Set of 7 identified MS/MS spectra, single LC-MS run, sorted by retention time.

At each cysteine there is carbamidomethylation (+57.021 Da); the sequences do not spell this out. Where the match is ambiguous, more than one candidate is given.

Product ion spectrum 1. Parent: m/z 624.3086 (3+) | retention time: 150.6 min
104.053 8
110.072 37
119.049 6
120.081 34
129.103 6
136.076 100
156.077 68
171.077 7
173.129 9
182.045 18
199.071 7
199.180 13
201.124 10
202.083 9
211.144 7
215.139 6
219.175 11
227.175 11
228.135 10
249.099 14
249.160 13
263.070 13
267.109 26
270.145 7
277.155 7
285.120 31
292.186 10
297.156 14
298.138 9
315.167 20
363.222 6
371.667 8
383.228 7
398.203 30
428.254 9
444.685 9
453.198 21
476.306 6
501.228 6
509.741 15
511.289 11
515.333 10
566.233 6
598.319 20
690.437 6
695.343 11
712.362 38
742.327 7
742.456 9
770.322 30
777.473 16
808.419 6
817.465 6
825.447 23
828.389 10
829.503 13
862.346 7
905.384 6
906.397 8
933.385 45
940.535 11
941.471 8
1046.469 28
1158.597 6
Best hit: ANDHQGFYLLNSIIEH [99%]
Error: +1.6 ppm; Source protein: Exportin-2 (CSE1L, P55060); Order not fixed by the main ion series: A1-Q5, G6-F7
Peak identities:
104.053 8 ?
110.072 37 immonium H
119.049 6 ?
120.081 34 immonium F
129.103 6 ?
136.076 100 immonium Y
156.077 68 y1
171.077 7 ?
173.129 9 int(SI-CO)
182.045 18 ?
199.071 7 ?
199.180 13 int(LL-CO)
201.124 10 int(SI)
202.083 9 int(NS)
211.144 7 ?
215.139 6 ?
219.175 11 ?
227.175 11 int(LL)
228.135 10 int(LN)
249.099 14 ?
249.160 13 int(YL-CO)
263.070 13 ?
267.109 26 y2-H2O
270.145 7 ?
277.155 7 int(YL)
285.120 31 y2
292.186 10 ?
297.156 14 int(LNS-H2O)
298.138 9 ?
315.167 20 int(LNS)
363.222 6 ?
371.667 8 ?
383.228 7 ?
398.203 30 y3
428.254 9 int(LLNS)
444.685 9 ?
453.198 21 ?
476.306 6 ?
501.228 6 ?
509.741 15 ?
511.289 11 y4
515.333 10 ?
566.233 6 b5
598.319 20 y5
690.437 6 ?
695.343 11 ?
712.362 38 y6
742.327 7 a7
742.456 9 ?
770.322 30 b7
777.473 16 ?
808.419 6 y7-NH3
817.465 6 ?
825.447 23 y7
828.389 10 ?
829.503 13 ?
862.346 7 ?
905.384 6 a8
906.397 8 ?
933.385 45 b8
940.535 11 ?
941.471 8 ?
1046.469 28 b9
1158.597 6 ?

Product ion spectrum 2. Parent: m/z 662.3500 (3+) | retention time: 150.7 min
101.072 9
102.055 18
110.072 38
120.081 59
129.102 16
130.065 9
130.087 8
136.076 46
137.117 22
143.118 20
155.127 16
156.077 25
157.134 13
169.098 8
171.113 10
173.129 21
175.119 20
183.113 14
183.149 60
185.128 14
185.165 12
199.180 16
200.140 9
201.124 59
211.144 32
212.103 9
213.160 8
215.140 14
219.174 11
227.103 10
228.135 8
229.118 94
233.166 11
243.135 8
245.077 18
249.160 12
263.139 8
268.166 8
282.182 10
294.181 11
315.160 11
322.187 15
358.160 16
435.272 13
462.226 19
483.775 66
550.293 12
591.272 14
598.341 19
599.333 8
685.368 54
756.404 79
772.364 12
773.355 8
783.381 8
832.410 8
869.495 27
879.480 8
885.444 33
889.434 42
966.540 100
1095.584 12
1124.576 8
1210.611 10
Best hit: DRHPRLDEPLASYIFR [99%]
Error: +0.1 ppm; Source protein: PAS domain-containing serine/threonine-protein kinase (PASK, Q96RG2); Order not fixed by the main ion series: D1-L6
Peak identities:
101.072 9 ?
102.055 18 immonium E
110.072 38 immonium H
120.081 59 immonium F
129.102 16 ?
130.065 9 ?
130.087 8 ?
136.076 46 immonium Y
137.117 22 ?
143.118 20 ?
155.127 16 ?
156.077 25 ?
157.134 13 ?
169.098 8 ?
171.113 10 ?
173.129 21 ?
175.119 20 y1
183.113 14 ?
183.149 60 ?
185.128 14 ?
185.165 12 ?
199.180 16 ?
200.140 9 ?
201.124 59 ?
211.144 32 ?
212.103 9 ?
213.160 8 ?
215.140 14 ?
219.174 11 ?
227.103 10 ?
228.135 8 ?
229.118 94 ?
233.166 11 ?
243.135 8 ?
245.077 18 ?
249.160 12 ?
263.139 8 ?
268.166 8 ?
282.182 10 int(PLA)
294.181 11 ?
315.160 11 ?
322.187 15 y2
358.160 16 int(LDE)
435.272 13 y3
462.226 19 ?
483.775 66 y8(2+)
550.293 12 ?
591.272 14 ?
598.341 19 y4
599.333 8 ?
685.368 54 y5
756.404 79 y6
772.364 12 ?
773.355 8 ?
783.381 8 ?
832.410 8 ?
869.495 27 y7
879.480 8 ?
885.444 33 ?
889.434 42 ?
966.540 100 y8
1095.584 12 y9
1124.576 8 ?
1210.611 10 y10

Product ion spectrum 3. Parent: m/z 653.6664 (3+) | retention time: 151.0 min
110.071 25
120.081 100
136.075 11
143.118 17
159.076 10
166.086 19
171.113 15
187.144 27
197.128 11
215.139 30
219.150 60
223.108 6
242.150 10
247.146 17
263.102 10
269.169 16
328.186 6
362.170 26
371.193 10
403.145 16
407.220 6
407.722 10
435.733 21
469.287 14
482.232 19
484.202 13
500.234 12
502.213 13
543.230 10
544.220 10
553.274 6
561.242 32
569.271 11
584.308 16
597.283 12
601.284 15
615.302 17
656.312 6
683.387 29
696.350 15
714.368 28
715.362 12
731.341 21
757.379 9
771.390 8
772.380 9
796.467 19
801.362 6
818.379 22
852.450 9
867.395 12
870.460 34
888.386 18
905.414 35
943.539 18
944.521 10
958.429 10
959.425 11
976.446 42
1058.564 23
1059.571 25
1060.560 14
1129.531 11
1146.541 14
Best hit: ITEGDVVVGIASSGLHSNGF [99%]
Error: +1.5 ppm; Source protein: Trifunctional purine biosynthetic protein adenosine-3 (GART, P22102); Order not fixed by the main ion series: I1-T2, E3-V6, V8-G9, G14-L15, H16-N18
Peak identities:
110.071 25 immonium H
120.081 100 immonium F
136.075 11 ?
143.118 17 int(GI-CO)
159.076 10 int(AS)
166.086 19 y1
171.113 15 int(GI)
187.144 27 a2
197.128 11 b2-H2O
215.139 30 b2
219.150 60 ?
223.108 6 y2
242.150 10 int(GIA)
247.146 17 ?
263.102 10 ?
269.169 16 ?
328.186 6 ?
362.170 26 ?
371.193 10 int(GDVV)
403.145 16 int(TEGD)
407.220 6 ?
407.722 10 ?
435.733 21 ?
469.287 14 ?
482.232 19 ?
484.202 13 ?
500.234 12 ?
502.213 13 ?
543.230 10 y5-H2O
544.220 10 y5-NH3
553.274 6 ?
561.242 32 y5
569.271 11 ?
584.308 16 ?
597.283 12 b6-H2O
601.284 15 ?
615.302 17 b6
656.312 6 y6-H2O
683.387 29 ?
696.350 15 b7-H2O
714.368 28 b7
715.362 12 ?
731.341 21 y7
757.379 9 ?
771.390 8 y16-NH3(2+)
772.380 9 ?
796.467 19 ?
801.362 6 y8-NH3
818.379 22 y8
852.450 9 b9-H2O
867.395 12 ?
870.460 34 b9
888.386 18 y9-NH3
905.414 35 y9
943.539 18 ?
944.521 10 ?
958.429 10 y10-H2O
959.425 11 y10-NH3
976.446 42 y10
1058.564 23 ?
1059.571 25 ?
1060.560 14 ?
1129.531 11 y12-NH3
1146.541 14 ?

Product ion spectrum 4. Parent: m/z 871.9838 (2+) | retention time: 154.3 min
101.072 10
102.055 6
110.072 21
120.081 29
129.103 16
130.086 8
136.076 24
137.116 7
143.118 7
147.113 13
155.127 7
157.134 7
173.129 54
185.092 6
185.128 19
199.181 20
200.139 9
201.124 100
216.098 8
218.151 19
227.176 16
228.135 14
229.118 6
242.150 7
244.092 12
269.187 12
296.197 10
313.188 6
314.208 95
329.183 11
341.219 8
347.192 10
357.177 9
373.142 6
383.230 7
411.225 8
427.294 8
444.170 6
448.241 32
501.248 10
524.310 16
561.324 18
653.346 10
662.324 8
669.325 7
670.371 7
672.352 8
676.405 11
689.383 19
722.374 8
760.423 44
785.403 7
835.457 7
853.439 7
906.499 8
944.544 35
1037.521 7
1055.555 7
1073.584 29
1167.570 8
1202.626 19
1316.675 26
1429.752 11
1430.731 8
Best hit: SLLLNEEALAQITEAK [99%]
Error: +3.9 ppm; Source protein: HEAT repeat-containing protein 5B (HEATR5B, Q9P2D3); Order not fixed by the main ion series: S1-L2, A8-L9
Peak identities:
101.072 10 immonium Q
102.055 6 immonium E
110.072 21 ?
120.081 29 ?
129.103 16 y1-H2O
130.086 8 y1-NH3
136.076 24 ?
137.116 7 ?
143.118 7 ?
147.113 13 y1
155.127 7 ?
157.134 7 int(AL-CO)
173.129 54 a2
185.092 6 ?
185.128 19 int(AL)
199.181 20 int(LL-CO)
200.139 9 y2-H2O
201.124 100 b2
216.098 8 int(NE-CO)
218.151 19 y2
227.176 16 int(LL)
228.135 14 int(LN)
229.118 6 ?
242.150 7 int(QI)
244.092 12 int(NE)
269.187 12 ?
296.197 10 b3-H2O
313.188 6 int(LAQ)
314.208 95 b3
329.183 11 y3-H2O
341.219 8 int(LLN)
347.192 10 y3
357.177 9 int(LNE)
373.142 6 ?
383.230 7 ?
411.225 8 ?
427.294 8 b4
444.170 6 int(NEEA)
448.241 32 y4
501.248 10 ?
524.310 16 b5-NH3
561.324 18 y5
653.346 10 b6-NH3
662.324 8 ?
669.325 7 ?
670.371 7 b6
672.352 8 y6-NH3
676.405 11 ?
689.383 19 y6
722.374 8 ?
760.423 44 y7
785.403 7 ?
835.457 7 ?
853.439 7 ?
906.499 8 ?
944.544 35 y9
1037.521 7 ?
1055.555 7 ?
1073.584 29 y10
1167.570 8 ?
1202.626 19 y11
1316.675 26 y12
1429.752 11 y13
1430.731 8 ?

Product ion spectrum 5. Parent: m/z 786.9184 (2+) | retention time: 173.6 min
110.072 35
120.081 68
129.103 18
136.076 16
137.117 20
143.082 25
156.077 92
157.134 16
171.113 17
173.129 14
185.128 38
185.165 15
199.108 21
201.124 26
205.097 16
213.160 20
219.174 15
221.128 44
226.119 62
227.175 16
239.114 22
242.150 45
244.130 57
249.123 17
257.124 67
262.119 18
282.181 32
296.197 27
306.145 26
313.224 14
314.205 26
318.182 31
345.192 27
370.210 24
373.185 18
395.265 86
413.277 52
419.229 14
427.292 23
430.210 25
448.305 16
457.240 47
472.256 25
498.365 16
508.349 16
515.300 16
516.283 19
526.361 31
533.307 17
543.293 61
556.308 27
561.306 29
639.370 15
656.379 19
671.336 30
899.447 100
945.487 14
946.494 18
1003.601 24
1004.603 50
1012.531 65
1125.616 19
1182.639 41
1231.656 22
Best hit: AATFGLILDDVSLTH [99%]
Error: +1.7 ppm; Source protein: Prohibitin 1 (PHB1, P35232); Order not fixed by the main ion series: L8-D9
Peak identities:
110.072 35 immonium H
120.081 68 immonium F
129.103 18 ?
136.076 16 ?
137.117 20 ?
143.082 25 b2
156.077 92 y1
157.134 16 ?
171.113 17 int(GL)
173.129 14 int(SL-CO)
185.128 38 ?
185.165 15 ?
199.108 21 ?
201.124 26 int(SL)
205.097 16 int(FG)
213.160 20 ?
219.174 15 ?
221.128 44 int(TF-CO)
226.119 62 b3-H2O
227.175 16 int(LI)
239.114 22 y2-H2O
242.150 45 ?
244.130 57 b3
249.123 17 int(TF)
257.124 67 y2
262.119 18 ?
282.181 32 ?
296.197 27 ?
306.145 26 int(TFG)
313.224 14 ?
314.205 26 ?
318.182 31 int(FGL)
345.192 27 ?
370.210 24 y3
373.185 18 b4-H2O
395.265 86 ?
413.277 52 ?
419.229 14 int(TFGL)
427.292 23 ?
430.210 25 b5-H2O
448.305 16 ?
457.240 47 y4
472.256 25 ?
498.365 16 ?
508.349 16 ?
515.300 16 ?
516.283 19 ?
526.361 31 ?
533.307 17 a6
543.293 61 b6-H2O
556.308 27 y5
561.306 29 b6
639.370 15 ?
656.379 19 b7-H2O
671.336 30 y6
899.447 100 y8
945.487 14 ?
946.494 18 ?
1003.601 24 ?
1004.603 50 ?
1012.531 65 y9
1125.616 19 y10
1182.639 41 y11
1231.656 22 ?

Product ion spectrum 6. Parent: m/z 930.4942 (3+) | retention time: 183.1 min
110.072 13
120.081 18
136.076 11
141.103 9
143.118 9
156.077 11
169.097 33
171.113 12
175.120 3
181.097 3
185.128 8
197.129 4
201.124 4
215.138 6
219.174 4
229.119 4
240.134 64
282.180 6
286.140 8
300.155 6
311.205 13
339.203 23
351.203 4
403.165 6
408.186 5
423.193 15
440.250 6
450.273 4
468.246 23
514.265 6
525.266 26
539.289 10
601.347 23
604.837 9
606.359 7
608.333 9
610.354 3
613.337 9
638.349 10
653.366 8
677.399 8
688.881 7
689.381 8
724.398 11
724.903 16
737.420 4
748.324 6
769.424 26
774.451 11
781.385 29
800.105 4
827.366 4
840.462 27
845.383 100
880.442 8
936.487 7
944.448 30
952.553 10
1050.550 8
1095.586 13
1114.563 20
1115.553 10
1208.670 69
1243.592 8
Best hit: YPPGVVGVAPTGIPAAVEGIVPSAM[+15.9949]SLSH [90%]
Error: +5.0 ppm; Source protein: C-terminal-binding protein 1 (CTBP1, Q13363); Order not fixed by the main ion series: Y1-V5, G7-V8, P10-G12, P14-V17, G19-I20, S23-S28
Peak identities:
110.072 13 immonium H
120.081 18 ?
136.076 11 immonium Y
141.103 9 int(AP-CO)
143.118 9 int(VA-CO)
156.077 11 y1
169.097 33 int(AP)
171.113 12 int(VA)
175.120 3 ?
181.097 3 ?
185.128 8 ?
197.129 4 int(VP)
201.124 4 int(SL)
215.138 6 ?
219.174 4 ?
229.119 4 int(VE)
240.134 64 int(PAA)
282.180 6 int(IPA)
286.140 8 int(VEG)
300.155 6 int(AVE)
311.205 13 ?
339.203 23 int(GIPA)
351.203 4 int(PPGV)
403.165 6 int(PSAM[+15.9949])
408.186 5 ?
423.193 15 y8(2+)
440.250 6 ?
450.273 4 int(PPGVV)
468.246 23 int(PAAVE)
514.265 6 b5
525.266 26 int(PAAVEG)
539.289 10 ?
601.347 23 ?
604.837 9 ?
606.359 7 ?
608.333 9 ?
610.354 3 ?
613.337 9 b6
638.349 10 ?
653.366 8 ?
677.399 8 ?
688.881 7 ?
689.381 8 ?
724.398 11 ?
724.903 16 ?
737.420 4 ?
748.324 6 y7
769.424 26 b8
774.451 11 ?
781.385 29 y8-CH4SO
800.105 4 ?
827.366 4 y8-H2O
840.462 27 b9
845.383 100 y8
880.442 8 ?
936.487 7 ?
944.448 30 y9
952.553 10 ?
1050.550 8 ?
1095.586 13 b12
1114.563 20 y11
1115.553 10 ?
1208.670 69 b13
1243.592 8 y12

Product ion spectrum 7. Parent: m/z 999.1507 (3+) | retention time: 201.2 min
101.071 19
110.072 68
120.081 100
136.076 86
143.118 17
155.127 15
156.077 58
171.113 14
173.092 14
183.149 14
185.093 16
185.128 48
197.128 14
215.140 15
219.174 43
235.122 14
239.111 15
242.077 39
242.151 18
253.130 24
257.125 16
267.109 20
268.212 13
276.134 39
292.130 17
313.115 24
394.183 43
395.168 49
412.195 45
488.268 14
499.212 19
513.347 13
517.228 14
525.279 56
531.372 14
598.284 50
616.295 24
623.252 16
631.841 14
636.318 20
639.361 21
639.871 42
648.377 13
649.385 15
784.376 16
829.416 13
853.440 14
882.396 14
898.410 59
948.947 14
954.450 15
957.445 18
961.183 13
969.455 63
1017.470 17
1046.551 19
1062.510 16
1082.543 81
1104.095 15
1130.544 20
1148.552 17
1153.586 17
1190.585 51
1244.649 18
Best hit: TN[+0.9840]GATAVFNTGIFQYQQALANMQLQQH [90%]
Error: +0.3 ppm; Source protein: Muscleblind-like protein 1 (MBNL1, Q9NR56); Order not fixed by the main ion series: T1-A6, F8-I12, F13-Q17, M22-Q23
Peak identities:
101.071 19 immonium Q
110.072 68 immonium H
120.081 100 immonium F
136.076 86 immonium Y
143.118 17 int(AV-CO)
155.127 15 ?
156.077 58 y1
171.113 14 int(AV)
173.092 14 int(AT)
183.149 14 ?
185.093 16 ?
185.128 48 int(AL)
197.128 14 ?
215.140 15 ?
219.174 43 ?
235.122 14 ?
239.111 15 ?
242.077 39 ?
242.151 18 int(QL)
253.130 24 ?
257.125 16 int(QQ)
267.109 20 y2-NH3
268.212 13 ?
276.134 39 int(FQ)
292.130 17 int(QY)
313.115 24 ?
394.183 43 y3-H2O
395.168 49 y3-NH3
412.195 45 y3
488.268 14 ?
499.212 19 b6-H2O
513.347 13 ?
517.228 14 b6
525.279 56 y4
531.372 14 ?
598.284 50 b7-H2O
616.295 24 b7
623.252 16 ?
631.841 14 ?
636.318 20 y5-NH3
639.361 21 ?
639.871 42 ?
648.377 13 ?
649.385 15 ?
784.376 16 y6
829.416 13 ?
853.440 14 ?
882.396 14 ?
898.410 59 y7
948.947 14 ?
954.450 15 ?
957.445 18 ?
961.183 13 ?
969.455 63 y8
1017.470 17 b11-H2O
1046.551 19 ?
1062.510 16 ?
1082.543 81 y9
1104.095 15 ?
1130.544 20 b12-H2O
1148.552 17 b12
1153.586 17 y10
1190.585 51 y20(2+)
1244.649 18 ?

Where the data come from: The sample derives from Homo sapiens. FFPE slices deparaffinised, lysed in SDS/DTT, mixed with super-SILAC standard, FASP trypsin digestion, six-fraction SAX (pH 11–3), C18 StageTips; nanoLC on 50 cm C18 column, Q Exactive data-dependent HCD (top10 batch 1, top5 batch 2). Experimental condition: material: formalin-fixed paraffin-embedded tumor tissue; clinical group: diffuse large B-cell lymphoma; mixed: patient tumor and super-SILAC cell line standard; extract: tryptic peptides, strong anion exchange fractionation. Peptides were fragmented with HCD.